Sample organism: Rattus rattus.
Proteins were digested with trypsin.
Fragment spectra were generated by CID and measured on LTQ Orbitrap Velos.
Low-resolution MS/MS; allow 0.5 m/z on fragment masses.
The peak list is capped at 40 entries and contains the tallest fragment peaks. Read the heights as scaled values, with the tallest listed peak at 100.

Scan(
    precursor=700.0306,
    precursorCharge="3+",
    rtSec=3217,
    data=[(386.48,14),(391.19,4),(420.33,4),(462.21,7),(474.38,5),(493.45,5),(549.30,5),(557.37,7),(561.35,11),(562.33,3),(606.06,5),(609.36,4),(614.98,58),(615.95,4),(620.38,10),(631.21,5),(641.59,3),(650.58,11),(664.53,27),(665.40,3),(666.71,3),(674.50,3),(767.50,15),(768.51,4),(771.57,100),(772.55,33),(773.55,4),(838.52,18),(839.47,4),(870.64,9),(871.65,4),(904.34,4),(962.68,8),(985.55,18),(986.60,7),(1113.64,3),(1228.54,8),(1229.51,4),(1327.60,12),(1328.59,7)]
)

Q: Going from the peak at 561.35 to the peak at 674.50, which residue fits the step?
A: The step is 113.15; leucine or isoleucine (L/I) has residue mass 113.08 and matches it.

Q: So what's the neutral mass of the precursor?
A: 2097.070 Da, the result of (m/z minus 1.00728) times 3.

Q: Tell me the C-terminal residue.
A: Arginine, symbol R.

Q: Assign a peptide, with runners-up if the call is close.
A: (+304.21)-DEAFAM(+15.99)QDVPLSSIVR
How sure: firm

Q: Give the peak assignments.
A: y7++ = 386.48, b1+ = 420.33, y4+ = 474.38, b2+ = 549.30, y5+ = 561.35, y5+ 13C = 562.33, b8++ = 614.98, b3+ = 620.38, b9++ = 664.53, y12++ = 666.71, y6+ = 674.50, b4+ = 767.50, b4+ 13C = 768.51, y7+ = 771.57, y7+ 13C = 772.55, b5+ = 838.52, b5+ 13C = 839.47, y8+ = 870.64, y8+ 13C = 871.65, b15++ = 962.68, b6+ or y9+ = 985.55, b8+ = 1228.54, b8+ 13C = 1229.51, b9+ = 1327.60, b9+ 13C = 1328.59

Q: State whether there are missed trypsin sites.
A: Count: 0.

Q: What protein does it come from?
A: Large ribosomal subunit protein uL11m (Mrpl11, Q5XIE3, Rattus norvegicus), residues 127 to 142.